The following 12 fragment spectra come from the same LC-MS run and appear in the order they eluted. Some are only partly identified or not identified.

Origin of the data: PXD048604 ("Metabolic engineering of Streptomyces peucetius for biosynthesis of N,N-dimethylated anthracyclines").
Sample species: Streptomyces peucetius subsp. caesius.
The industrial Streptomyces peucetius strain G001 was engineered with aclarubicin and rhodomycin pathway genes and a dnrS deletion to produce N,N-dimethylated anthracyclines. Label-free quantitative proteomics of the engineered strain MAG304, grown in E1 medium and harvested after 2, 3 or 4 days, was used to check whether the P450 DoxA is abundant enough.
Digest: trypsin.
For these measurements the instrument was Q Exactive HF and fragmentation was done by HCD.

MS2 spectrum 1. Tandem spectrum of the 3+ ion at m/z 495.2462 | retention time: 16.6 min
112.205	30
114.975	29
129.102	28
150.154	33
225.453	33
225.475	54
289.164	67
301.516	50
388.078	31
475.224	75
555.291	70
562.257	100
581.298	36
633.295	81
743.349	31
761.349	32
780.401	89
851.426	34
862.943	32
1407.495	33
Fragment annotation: y4 = 475.224, y5 +S = 562.257, y6 +A = 633.295, y8 +GA = 761.349, b5 = 555.291, b8 +PAG = 780.401, b9 +A = 851.426, y8-H2O = 743.349
Proposed peptide: ATRPEPAGAASGE(cam)GR
Estimated probability: 35%
Competing matches: none of these (confidence 65%)

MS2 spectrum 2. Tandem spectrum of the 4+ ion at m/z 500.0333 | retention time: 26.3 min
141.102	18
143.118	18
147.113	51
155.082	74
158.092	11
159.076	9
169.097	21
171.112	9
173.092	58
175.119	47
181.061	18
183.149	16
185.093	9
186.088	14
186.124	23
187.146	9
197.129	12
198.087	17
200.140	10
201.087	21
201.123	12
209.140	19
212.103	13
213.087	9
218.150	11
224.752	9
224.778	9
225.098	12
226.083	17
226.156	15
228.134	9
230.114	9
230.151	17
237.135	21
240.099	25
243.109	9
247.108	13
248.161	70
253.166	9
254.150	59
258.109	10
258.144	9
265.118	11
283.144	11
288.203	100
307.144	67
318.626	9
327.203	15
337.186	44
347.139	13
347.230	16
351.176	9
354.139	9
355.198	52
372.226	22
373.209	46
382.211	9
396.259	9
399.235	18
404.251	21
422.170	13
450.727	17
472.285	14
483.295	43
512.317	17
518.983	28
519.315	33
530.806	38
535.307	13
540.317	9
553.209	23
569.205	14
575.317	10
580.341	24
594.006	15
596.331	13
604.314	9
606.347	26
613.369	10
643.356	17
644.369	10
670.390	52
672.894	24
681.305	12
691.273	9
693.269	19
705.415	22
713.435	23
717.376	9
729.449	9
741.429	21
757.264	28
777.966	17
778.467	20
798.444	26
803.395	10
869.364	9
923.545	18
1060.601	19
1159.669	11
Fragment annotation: y1 +K = 147.113, y2 +A = 218.150, y4 +PG = 372.226, y6 +PA = 540.317, y9 +NLR = 923.545, y10 +H = 1060.601, y10(2+) = 530.806, y11 +V = 1159.669, y11(2+) = 580.341, y12(2+) +K(cam) = 672.894, y13(2+) +L = 729.449, y14(2+) +P = 777.966, y14(3+) = 518.983, b2 +AE = 201.087, y2-H2O = 200.140, y2-NH3 = 201.123, y3-NH3 = 258.144, y4-NH3 = 355.198, a2 = 173.092, internal VHN = 351.176, internal PLK(cam) = 396.259, y14(3+) iso1 = 519.315, y14(2+) iso1 = 778.467
Proposed peptide: AEQNPLK(cam)VHNLRPAPGAK
Estimated probability: 85%
Competing matches: none of these (confidence 15%)

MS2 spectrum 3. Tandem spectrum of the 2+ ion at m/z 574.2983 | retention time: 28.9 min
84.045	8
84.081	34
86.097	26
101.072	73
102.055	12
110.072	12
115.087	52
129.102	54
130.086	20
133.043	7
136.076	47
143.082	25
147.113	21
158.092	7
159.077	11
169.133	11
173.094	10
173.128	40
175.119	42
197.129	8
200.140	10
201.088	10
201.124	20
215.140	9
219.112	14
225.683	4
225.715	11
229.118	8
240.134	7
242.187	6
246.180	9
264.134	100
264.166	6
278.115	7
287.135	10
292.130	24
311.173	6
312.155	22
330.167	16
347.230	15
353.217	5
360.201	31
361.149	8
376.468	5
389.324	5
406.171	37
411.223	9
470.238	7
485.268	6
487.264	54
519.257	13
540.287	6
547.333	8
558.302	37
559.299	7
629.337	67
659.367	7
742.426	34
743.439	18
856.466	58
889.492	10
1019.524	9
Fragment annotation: y1 +R = 175.119, y5 = 487.264, y6 +A = 558.302, y7 +A = 629.337, y8 +L = 742.426, y9 +N = 856.466, y10 +Y = 1019.524, b2 +(cam)-AY = 292.130, b3 +N = 406.171, b4 +L = 519.257, y1-NH3 = 158.092, y5-NH3 = 470.238, y6-H2O = 540.287, a1 = 101.072, a2 = 264.134, internal AA-CO = 115.087, internal AA = 143.082, internal AS = 159.077, internal AAP = 240.134, internal YN = 278.115, internal AAPA = 311.173, internal LAAP = 353.217, imm. L/I = 86.097, imm. Y = 136.076
Proposed peptide: (cam)-AYNLAAPASGR
Estimated probability: 90%
Competing matches: none found

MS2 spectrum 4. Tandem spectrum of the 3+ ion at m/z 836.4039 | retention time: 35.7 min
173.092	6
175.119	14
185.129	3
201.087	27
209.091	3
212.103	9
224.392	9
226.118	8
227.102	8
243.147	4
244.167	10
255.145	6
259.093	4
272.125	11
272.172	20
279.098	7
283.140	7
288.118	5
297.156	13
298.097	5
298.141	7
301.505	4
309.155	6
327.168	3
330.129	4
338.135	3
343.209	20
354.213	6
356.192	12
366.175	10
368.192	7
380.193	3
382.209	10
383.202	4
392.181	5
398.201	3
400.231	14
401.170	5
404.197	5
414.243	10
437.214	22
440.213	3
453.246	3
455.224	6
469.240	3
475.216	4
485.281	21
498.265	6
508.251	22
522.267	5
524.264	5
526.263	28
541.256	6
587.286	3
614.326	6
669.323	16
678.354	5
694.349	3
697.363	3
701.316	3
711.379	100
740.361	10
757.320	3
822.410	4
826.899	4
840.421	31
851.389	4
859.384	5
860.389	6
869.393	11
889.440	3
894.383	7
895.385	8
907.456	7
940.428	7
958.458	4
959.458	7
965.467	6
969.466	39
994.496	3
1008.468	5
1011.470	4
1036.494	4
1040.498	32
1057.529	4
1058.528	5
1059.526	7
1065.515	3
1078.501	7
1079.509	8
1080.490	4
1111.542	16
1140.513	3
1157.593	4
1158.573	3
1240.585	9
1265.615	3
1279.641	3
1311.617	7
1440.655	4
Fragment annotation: y1 +R = 175.119, y2 +P = 272.172, y3 +A = 343.209, y4 +A = 414.243, y5 +A = 485.281, y5(2+) = 243.147, y6 +E = 614.326, y7 +P = 711.379, y7(2+) = 356.192, y8 +E = 840.421, y9 +E = 969.466, y10 +A = 1040.498, y11 +A = 1111.542, y12 +E = 1240.585, y13 +A = 1311.617, y14 +E = 1440.655, b4 = 327.168, b5 +A = 398.201, b6 +G = 455.224, b7 +A = 526.263, b9 +PA = 694.349, b12 +GGV = 907.456, b13 +S = 994.496, b14 +A = 1065.515, b16 +EA = 1265.615, y2-NH3 = 255.145, y8-H2O = 822.410, y18-NH3(2+) = 869.393, b3-H2O = 212.103, b4-H2O = 309.155, b5-H2O = 380.193, b6-H2O = 437.214, b7-H2O = 508.251, b12-H2O = 889.440, a7 = 498.265, internal AE-CO = 173.092, internal AE = 201.087, internal EP-H2O = 209.091, internal PAG = 226.118, internal EP = 227.102, internal EE = 259.093, internal AEA = 272.125, internal PAGG = 283.140, internal SAE = 288.118, internal APAG = 297.156, internal PEA = 298.141, internal EAE = 330.129, internal PAGGV = 382.209, internal PEAAA = 440.213, internal PAGGVS = 469.240
Proposed peptide: ASAPAGAPAGGVSAEAEAAEEPEAAAPR picked at isotope +2
Estimated probability: 99%
Competing matches: none found

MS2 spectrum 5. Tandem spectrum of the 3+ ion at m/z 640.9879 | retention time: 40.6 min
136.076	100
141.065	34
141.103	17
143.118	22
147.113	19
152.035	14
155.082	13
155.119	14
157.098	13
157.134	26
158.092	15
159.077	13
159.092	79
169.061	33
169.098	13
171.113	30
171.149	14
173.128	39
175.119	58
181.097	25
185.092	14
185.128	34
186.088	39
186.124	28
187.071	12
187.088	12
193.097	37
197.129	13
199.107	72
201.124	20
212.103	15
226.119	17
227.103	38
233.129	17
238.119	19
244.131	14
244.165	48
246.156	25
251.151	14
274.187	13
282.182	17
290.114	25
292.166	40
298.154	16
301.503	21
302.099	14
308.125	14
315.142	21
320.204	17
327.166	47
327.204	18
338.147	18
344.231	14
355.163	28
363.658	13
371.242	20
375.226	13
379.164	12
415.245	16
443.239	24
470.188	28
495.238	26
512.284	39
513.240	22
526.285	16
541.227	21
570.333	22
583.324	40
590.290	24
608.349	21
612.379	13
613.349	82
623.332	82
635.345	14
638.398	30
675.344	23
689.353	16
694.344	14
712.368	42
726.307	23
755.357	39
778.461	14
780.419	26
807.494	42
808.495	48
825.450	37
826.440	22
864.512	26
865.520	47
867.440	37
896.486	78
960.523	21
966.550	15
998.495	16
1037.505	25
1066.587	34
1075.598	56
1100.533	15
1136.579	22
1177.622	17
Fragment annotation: y1 +K = 147.113, y3 +LD = 375.226, y4 +H = 512.284, y5 +A = 583.324, y5(2+) = 292.166, y6 +E = 712.368, y7 +I = 825.450, y8 +A = 896.486, y10 +GI = 1066.587, b2 +AN = 186.088, b7 = 726.307, y2-H2O = 244.131, y6-H2O = 694.344, y11-NH3 = 1177.622, b2-NH3 = 169.061, a2 = 158.092
Proposed peptide: ANPEQDAQGIAIEAHLDK picked at isotope +1
Estimated probability: 98%
Competing matches: none found

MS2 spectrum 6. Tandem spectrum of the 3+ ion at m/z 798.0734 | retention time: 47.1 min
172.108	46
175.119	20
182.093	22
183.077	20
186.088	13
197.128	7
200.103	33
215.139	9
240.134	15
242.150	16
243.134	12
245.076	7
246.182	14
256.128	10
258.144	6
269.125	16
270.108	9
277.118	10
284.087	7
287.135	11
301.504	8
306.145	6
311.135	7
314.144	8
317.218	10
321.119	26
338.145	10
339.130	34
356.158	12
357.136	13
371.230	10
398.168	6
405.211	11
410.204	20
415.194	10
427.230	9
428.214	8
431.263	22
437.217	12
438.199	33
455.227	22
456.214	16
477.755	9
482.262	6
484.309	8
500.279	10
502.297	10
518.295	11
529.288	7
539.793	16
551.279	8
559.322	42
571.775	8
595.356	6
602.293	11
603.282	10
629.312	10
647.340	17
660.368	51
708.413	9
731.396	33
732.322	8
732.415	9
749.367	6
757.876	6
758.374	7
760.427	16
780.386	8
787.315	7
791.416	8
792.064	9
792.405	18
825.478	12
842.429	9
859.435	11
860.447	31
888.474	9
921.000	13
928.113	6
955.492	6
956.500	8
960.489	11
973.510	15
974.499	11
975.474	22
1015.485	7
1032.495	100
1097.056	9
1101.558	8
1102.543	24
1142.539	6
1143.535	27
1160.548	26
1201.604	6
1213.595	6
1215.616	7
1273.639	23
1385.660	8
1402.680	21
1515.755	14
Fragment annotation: y2 +VK = 246.182, y3 +A = 317.218, y4 +N = 431.263, y5 +A = 502.297, y6 +G = 559.322, y7 +T = 660.368, y9 +EA = 860.447, y10 +D = 975.474, y11 +G = 1032.495, y12 +Q = 1160.548, y13 +L = 1273.639, y14 +E = 1402.680, y15 +L = 1515.755, y18(2+) +FEK = 960.489, y21(2+) +SSV = 1097.056, b2 +QA = 200.103, b3 +S = 287.135, y9-H2O = 842.429, y12-H2O = 1142.539, y12-NH3 = 1143.535, y12-H2O(2+) = 571.775, y14-NH3 = 1385.660, b2-H2O = 182.093, b2-NH3 = 183.077, b3-H2O = 269.125, b3-NH3 = 270.108, b4-H2O = 356.158, b4-NH3 = 357.136, b5-H2O = 455.227, b5-NH3 = 456.214, b6-H2O = 602.293, b6-NH3 = 603.282, b7-NH3 = 732.322, b8-H2O = 859.435, b10-H2O = 1101.558, b10-NH3 = 1102.543, b10-H2O(2+) = 551.279, b11-NH3 = 1215.616, b14-H2O(2+) = 757.876, a2 = 172.108, precursor-H2O(3+) = 792.064, internal QG = 186.088, internal LE-CO = 215.139, internal EK-H2O = 240.134, internal LQ = 242.150, internal LE = 243.134, internal DE = 245.076, internal EK = 258.144, internal FE = 277.118, internal GANA = 314.144, internal EKL = 371.230, internal FEK = 405.211, internal ELQG = 428.214, internal KLEL = 484.309, internal FEKL = 518.295, b14-H2O(2+) iso1 = 758.374, precursor-H2O(3+) iso1 = 792.405
Proposed peptide: QASSVFEKLELQGDEATGANAVK
Estimated probability: 99%
Competing matches: none found

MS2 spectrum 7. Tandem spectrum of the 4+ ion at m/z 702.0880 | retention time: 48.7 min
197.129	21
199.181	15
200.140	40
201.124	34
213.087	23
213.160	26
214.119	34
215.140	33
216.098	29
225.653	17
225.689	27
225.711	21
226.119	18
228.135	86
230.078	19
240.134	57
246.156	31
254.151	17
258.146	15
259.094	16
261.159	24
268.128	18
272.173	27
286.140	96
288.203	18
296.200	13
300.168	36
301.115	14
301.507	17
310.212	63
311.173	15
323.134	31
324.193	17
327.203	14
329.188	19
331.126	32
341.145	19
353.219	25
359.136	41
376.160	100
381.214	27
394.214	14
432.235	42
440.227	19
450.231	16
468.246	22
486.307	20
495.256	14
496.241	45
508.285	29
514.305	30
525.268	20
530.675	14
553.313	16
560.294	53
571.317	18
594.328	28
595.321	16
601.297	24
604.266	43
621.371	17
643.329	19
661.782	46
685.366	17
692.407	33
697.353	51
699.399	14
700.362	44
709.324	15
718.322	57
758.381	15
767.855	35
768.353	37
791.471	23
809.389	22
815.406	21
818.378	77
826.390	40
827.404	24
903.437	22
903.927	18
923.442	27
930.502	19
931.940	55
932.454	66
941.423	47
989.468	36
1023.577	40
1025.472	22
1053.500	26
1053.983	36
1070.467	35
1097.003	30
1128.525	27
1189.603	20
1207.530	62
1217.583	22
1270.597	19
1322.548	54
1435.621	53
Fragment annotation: y2 +AR = 246.156, y3 +W = 432.235, y4 +Q = 560.294, y5 +H = 697.353, y6 +E = 826.390, y7 +D = 941.423, y8 +E = 1070.467, y9 +H = 1207.530, y9(2+) = 604.266, y10 +D = 1322.548, y10(2+) = 661.782, y11 +I = 1435.621, y11(2+) = 718.322, y12(2+) +V = 767.855, y13(2+) +T = 818.378, y15(2+) +GL = 903.437, y16(2+) +G = 931.940, y17(2+) +D = 989.468, y19(2+) +GA = 1053.500, y20(2+) +S = 1097.003, b3 +EGV = 286.140, b19(2+) = 932.454, y11-H2O(2+) = 709.324, b3-H2O = 268.128, b4-H2O = 381.214, b5-H2O = 495.256, b5-NH3 = 496.241, b6-H2O = 594.328, b19-H2O(2+) = 923.442, a3 = 258.146, internal LT-H2O = 197.129, internal LN-CO = 200.140, internal TV = 201.124, internal VL = 213.160, internal NV = 214.119, internal LT = 215.140, internal SGA = 216.098, internal LN = 228.135, internal DGG = 230.078, internal GADG = 301.115, internal VLN = 327.203, internal SGAD = 331.126, y12(2+) iso1 = 768.353
Proposed peptide: EGVLNVSGADGGLTVIDHEDEHQWAR picked at isotope +1
Estimated probability: 99%
Competing matches: none found

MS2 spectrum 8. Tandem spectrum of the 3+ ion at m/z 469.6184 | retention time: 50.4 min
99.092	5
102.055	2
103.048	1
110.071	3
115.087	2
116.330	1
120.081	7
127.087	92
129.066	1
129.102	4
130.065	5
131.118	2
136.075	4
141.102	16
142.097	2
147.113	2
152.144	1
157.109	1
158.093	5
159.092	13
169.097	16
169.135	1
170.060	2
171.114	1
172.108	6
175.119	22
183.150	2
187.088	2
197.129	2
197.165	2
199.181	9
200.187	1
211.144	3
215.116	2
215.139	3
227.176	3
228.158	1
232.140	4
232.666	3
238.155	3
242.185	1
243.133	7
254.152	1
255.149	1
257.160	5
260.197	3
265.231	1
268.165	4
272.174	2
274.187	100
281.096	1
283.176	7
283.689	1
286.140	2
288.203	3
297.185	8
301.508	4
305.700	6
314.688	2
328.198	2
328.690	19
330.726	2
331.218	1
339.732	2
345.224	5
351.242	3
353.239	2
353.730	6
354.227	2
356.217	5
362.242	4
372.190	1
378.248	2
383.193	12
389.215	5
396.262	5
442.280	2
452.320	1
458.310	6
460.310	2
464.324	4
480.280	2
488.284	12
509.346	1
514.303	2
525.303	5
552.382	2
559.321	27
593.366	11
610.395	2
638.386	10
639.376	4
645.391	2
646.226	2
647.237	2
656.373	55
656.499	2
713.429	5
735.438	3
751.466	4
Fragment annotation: y1 +R = 175.119, y2 +V = 274.187, y3 +D = 389.215, y4 +V = 488.284, y5 +A = 559.321, y6 +P = 656.373, y6(2+) = 328.690, b2 +(cam)-PK = 283.176, b3 +L = 396.262, b4 +E = 525.303, b5 +L = 638.386, b6 +L = 751.466, y1-H2O = 157.109, y1-NH3 = 158.093, y2-NH3 = 257.160, y3-NH3 = 372.190, b3-H2O = 378.248, b4-H2O(2+) = 254.152, a1 = 127.087, a5 = 610.395, internal PA-CO = 141.102, internal PA = 169.097, internal AV = 171.114, internal LP-CO = 183.150, internal LL-CO = 199.181, internal LP = 211.144, internal LE-CO = 215.139, internal LL = 227.176, internal KL = 242.185, internal LE = 243.133, internal PAV = 268.165, internal AVD = 286.140, internal LEL = 356.217, internal PAVD = 383.193, imm. E = 102.055
Proposed peptide: (cam)-PKLELLPAVDVR
Estimated probability: 50%
Competing matches: PK(cam)LELLPAVDVR (confidence 20%); none of these (confidence 30%)

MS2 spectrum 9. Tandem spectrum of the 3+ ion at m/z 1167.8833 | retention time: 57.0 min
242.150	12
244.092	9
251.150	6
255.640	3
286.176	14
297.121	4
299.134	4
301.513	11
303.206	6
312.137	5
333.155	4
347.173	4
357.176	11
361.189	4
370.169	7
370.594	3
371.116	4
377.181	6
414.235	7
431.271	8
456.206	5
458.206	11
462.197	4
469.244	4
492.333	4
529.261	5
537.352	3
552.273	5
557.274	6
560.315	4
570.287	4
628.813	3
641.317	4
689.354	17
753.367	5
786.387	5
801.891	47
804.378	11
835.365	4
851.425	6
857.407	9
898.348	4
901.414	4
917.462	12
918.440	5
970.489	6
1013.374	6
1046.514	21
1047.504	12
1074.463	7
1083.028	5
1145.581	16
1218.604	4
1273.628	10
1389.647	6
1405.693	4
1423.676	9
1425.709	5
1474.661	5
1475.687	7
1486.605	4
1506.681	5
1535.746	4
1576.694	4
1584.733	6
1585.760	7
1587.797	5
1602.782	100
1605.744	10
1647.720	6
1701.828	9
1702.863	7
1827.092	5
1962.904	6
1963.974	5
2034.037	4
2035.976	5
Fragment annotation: y4 = 431.271, y5 +E = 560.315, y6 +E = 689.354, y7 +D = 804.378, y8 +L = 917.462, y9 +E = 1046.514, y10 +V = 1145.581, y11 +Q = 1273.628, y13(2+) +TM = 753.367, y14 +P = 1602.782, y14(2+) = 801.891, y15 +V = 1701.828, y15(2+) = 851.425, b3 +TAL = 286.176, b4 +Q = 414.235, b5 +D = 529.261, b8 +SGI = 786.387, b9 +D = 901.414, y11-NH3(2+) = 628.813, y14-NH3 = 1585.760, internal LQ = 242.150, internal QD = 244.092, internal ANF = 333.155, internal LQD = 357.176, internal NFV = 361.189, internal PTMQ = 458.206, internal EANF = 462.197, internal PTMQV = 557.274
Proposed peptide: TALQDSGIDYDSAEANFVPTMQVELDEEGARK picked at isotope +2
Estimated probability: 98%
Competing matches: none found

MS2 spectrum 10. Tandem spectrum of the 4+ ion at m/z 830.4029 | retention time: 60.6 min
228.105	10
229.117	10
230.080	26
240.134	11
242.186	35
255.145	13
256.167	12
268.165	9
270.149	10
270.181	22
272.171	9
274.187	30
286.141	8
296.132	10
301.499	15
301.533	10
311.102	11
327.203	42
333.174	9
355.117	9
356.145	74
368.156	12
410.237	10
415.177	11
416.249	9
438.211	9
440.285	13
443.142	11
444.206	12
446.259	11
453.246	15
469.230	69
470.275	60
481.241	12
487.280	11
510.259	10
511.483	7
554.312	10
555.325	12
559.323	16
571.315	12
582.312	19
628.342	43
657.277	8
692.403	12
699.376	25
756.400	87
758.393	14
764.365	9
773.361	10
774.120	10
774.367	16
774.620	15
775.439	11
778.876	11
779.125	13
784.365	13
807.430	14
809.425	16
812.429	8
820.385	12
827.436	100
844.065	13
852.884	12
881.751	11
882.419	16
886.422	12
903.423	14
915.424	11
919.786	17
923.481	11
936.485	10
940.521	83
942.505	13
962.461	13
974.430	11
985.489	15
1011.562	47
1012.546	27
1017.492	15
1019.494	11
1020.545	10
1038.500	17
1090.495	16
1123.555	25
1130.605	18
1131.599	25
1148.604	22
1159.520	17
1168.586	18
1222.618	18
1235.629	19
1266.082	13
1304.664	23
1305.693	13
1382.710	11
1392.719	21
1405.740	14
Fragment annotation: y4 = 470.275, y5 +T = 571.315, y6 +G = 628.342, y7 +A = 699.376, y8 +G = 756.400, y9 +A = 827.436, y10 +L = 940.521, y11 +A = 1011.562, y12 +H = 1148.604, y13 +S = 1235.629, y14 +F = 1382.710, b3 +TSP = 286.141, b4 +E = 415.177, y4-NH3 = 453.246, y9-H2O = 809.425, y10-NH3 = 923.481, y12-H2O = 1130.605, y12-NH3 = 1131.599, internal IAA = 256.167, internal IAAA = 327.203, internal PEE = 356.145, internal PEEL = 469.230, internal PEELI = 582.312
Proposed peptide: TSPEELIAAAHSSC(cam)FNM(ox)AFSHALAGAGTPPTR picked at isotope +3
Estimated probability: 85%
Competing matches: none of these (confidence 15%)

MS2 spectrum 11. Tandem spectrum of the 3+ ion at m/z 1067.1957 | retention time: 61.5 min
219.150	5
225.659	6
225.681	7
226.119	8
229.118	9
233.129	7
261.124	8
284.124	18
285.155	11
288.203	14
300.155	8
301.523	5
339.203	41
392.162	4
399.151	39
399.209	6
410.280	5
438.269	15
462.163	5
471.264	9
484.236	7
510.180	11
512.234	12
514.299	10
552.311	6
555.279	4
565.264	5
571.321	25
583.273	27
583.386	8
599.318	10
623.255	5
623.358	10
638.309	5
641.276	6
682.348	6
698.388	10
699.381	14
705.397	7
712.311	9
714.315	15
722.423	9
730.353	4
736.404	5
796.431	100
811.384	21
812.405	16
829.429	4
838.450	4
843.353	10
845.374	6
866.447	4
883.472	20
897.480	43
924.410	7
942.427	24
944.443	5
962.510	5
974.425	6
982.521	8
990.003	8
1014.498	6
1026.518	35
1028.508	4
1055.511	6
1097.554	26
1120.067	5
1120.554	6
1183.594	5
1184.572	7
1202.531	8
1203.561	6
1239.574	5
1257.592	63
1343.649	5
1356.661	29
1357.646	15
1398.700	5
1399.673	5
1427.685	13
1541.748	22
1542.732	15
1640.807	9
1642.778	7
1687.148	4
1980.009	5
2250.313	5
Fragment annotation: y2 +LR = 288.203, y4 +PE = 514.299, y5 +G = 571.321, y6 +Q = 699.381, y7 +P = 796.431, y8 +T = 897.480, y9 +E = 1026.518, y10 +A = 1097.554, y11 +C(cam) = 1257.592, y12 +V = 1356.661, y13 +A = 1427.685, y14 +N = 1541.748, y15 +V = 1640.807, y18(2+) +PLQ = 990.003, y20(2+) +PY = 1120.067, b2 +VE = 229.118, b5 +PDA = 512.234, b8 +DLA = 811.384, y6-NH3 = 682.348, y11-H2O = 1239.574, y15-NH3(2+) = 812.405, y21-H2O(2+) = 1184.572, internal PQ = 226.119, internal PY-CO = 233.129, internal PY = 261.124, internal PDA = 284.124, internal VNA = 285.155, internal ADL = 300.155, internal PLQ = 339.203, internal PDAD = 399.151, internal PLQV = 438.269, internal C(cam)AET = 462.163, internal PYPL = 471.264, internal PLQVN = 552.311, internal PDADLA = 583.273, internal PYPLQ = 599.318, internal PYPLQV = 698.388
Proposed peptide: VEPDADLAM(ox)PYPLQVNAVC(cam)AETPQGPELR picked at isotope +3
Estimated probability: 85%
Competing matches: none of these (confidence 15%)

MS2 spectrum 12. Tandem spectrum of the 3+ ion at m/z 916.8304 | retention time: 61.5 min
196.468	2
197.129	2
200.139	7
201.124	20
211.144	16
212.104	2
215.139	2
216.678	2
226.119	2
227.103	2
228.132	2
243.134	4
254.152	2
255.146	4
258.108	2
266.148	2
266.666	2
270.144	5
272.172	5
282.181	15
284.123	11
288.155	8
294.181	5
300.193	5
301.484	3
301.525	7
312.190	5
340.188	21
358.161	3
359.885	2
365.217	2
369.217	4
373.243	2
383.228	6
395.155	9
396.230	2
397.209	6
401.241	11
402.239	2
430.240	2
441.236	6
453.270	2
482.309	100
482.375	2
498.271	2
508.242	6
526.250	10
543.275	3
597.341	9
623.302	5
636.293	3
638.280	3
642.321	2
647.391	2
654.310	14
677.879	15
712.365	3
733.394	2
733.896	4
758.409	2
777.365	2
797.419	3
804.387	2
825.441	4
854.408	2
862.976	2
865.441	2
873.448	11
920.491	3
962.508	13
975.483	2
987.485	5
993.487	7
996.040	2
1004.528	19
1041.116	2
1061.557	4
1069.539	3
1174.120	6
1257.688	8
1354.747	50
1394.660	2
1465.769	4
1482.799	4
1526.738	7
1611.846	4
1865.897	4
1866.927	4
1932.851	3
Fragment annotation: y2 +PR = 272.172, y4 +PL = 482.309, y5 +D = 597.341, y6 +D = 712.365, y7 +L = 825.441, y8 +H = 962.508, y11 +PVV = 1257.688, y12 +P = 1354.747, y12(2+) = 677.879, y13 +Q = 1482.799, y14 +E = 1611.846, y15(2+) +L = 862.976, y16(2+) +D = 920.491, y18(2+) +PA = 1004.528, y21(2+) +PIE = 1174.120, b2 +LS = 201.124, b3 +V = 300.193, b4 +T = 401.241, y2-NH3 = 255.146, y13-NH3 = 1465.769, y13-NH3(2+) = 733.394, y14-H2O(2+) = 797.419, b3-H2O = 282.181, b4-H2O = 383.228, a4 = 373.243, internal PV = 197.129, internal PI = 211.144, internal IE-CO = 215.139, internal QP = 226.119, internal EP = 227.103, internal IE = 243.134, internal EQ = 258.108, internal SVT-H2O = 270.144, internal PAD = 284.123, internal SVT = 288.155, internal PPV = 294.181, internal TPI = 312.190, internal PIE = 340.188, internal DLE = 358.161, internal PADL = 397.209, internal TPIE = 441.236, internal PADLE = 526.250, internal PIEPAD = 623.302, internal PADLEQ = 654.310, y13-NH3(2+) iso1 = 733.896
Proposed peptide: LSVTPIEPADLEQPPVVHLDDPLPR picked at isotope +1
Estimated probability: 99%
Competing matches: none found